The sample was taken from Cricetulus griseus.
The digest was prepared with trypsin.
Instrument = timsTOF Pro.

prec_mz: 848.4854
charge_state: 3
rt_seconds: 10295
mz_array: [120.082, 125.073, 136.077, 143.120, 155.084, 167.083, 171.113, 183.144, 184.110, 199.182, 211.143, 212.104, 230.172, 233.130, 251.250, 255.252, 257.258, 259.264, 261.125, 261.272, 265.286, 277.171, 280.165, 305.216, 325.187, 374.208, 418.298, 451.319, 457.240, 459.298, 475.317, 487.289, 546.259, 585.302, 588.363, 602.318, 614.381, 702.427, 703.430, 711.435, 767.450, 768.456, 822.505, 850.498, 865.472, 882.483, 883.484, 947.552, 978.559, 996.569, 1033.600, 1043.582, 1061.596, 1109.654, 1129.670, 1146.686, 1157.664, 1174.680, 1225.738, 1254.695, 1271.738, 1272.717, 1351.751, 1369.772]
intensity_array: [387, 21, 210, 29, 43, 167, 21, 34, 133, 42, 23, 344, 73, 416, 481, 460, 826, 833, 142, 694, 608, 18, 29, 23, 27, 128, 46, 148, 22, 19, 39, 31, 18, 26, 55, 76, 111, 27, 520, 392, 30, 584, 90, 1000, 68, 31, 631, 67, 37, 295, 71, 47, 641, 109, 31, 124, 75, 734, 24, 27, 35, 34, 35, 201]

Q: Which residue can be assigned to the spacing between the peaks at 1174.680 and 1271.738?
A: They sit 97.058 apart, and that matches proline (P) (residue mass 97.053).

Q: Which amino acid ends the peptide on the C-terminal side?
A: Lysine (K).

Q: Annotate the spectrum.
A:
mz,ion
451.32,y(1)
614.38,y(2)
711.44,y(3)
768.46,y(4)
883.48,y(5)
996.57,y(6)
1109.65,y(7)
1272.72,y(8)
1369.77,y(9)
418.30,b(1)
475.32,b(2)
703.43,b(4)
850.50,b(5)
947.55,b(6)
1061.60,b(7)
1174.68,b(8)
1271.74,b(9)
865.47,y(5)-H2O
978.56,y(6)-H2O
1351.75,y(9)-H2O
1043.58,b(7)-H2O
1254.70,b(9)-NH3
822.51,a(5)
1033.60,a(7)
1146.69,a(8)
171.11,int(GL)
184.11,int(PN-CO)
211.14,int(LP)
212.10,int(PN)
233.13,int(PY-CO)
261.13,int(PY)
325.19,int(PNL)
374.21,int(LPY)
487.29,int(LPYL)
585.30,int(PNLPY)
602.32,int(PYLID)
120.08,immonium F
136.08,immonium Y
305.22,intact tag

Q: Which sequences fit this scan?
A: {"[TMTpro]-LGLDFPNLPYLIDGPYK[TMTpro]": "firm, 99%"}

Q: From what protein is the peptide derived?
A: Glutathione S-transferase Mu 4 (I79_024324, G3IKC3), residues 575 to 591; it is shared, with other genes numbering 3.